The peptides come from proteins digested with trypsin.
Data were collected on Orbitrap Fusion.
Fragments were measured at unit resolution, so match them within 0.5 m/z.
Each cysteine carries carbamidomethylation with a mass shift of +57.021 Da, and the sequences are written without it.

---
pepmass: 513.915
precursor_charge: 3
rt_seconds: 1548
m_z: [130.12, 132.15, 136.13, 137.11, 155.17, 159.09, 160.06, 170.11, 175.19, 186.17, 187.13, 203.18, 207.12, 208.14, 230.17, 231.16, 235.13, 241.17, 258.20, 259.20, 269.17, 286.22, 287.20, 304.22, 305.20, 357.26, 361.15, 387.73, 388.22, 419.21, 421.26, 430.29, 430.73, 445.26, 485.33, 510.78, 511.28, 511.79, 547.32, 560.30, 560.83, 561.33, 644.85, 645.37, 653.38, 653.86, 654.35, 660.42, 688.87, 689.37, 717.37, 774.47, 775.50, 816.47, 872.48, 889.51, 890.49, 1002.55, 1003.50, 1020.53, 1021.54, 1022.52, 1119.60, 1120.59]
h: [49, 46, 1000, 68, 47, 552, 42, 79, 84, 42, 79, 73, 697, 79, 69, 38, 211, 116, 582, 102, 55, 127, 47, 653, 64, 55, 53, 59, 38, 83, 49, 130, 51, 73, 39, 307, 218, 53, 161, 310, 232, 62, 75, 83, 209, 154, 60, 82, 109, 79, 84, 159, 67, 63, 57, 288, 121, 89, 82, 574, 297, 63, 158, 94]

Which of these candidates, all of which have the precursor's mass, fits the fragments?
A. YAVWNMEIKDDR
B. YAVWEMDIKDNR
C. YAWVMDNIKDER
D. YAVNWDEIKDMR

The answer is YAWVMDNIKDER, option C.

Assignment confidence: 0.99
What each peak is: {"Imm-Y": 136.13, "Imm-W": 159.09, "y(1)": 175.19, "a(2)": 207.12, "b(2)": 235.13, "y(2)-H2O": 286.22, "y(2)": 304.22, "y(6)++": 387.73, "y(3)": 419.21, "b(3)": 421.26, "y(7)++": 445.26, "y(8)++": 510.78, "y(4)": 547.32, "y(9)++": 560.30, "y(10)++": 653.38, "y(5)": 660.42, "y(11)++": 688.87, "y(6)": 774.47, "y(6) isotope": 775.50, "y(7)-NH3": 872.48, "y(7)": 889.51, "y(7) isotope": 890.49, "y(8)-H2O": 1002.55, "y(8)": 1020.53, "y(8) isotope": 1021.54, "y(9)": 1119.60, "y(9) isotope": 1120.59}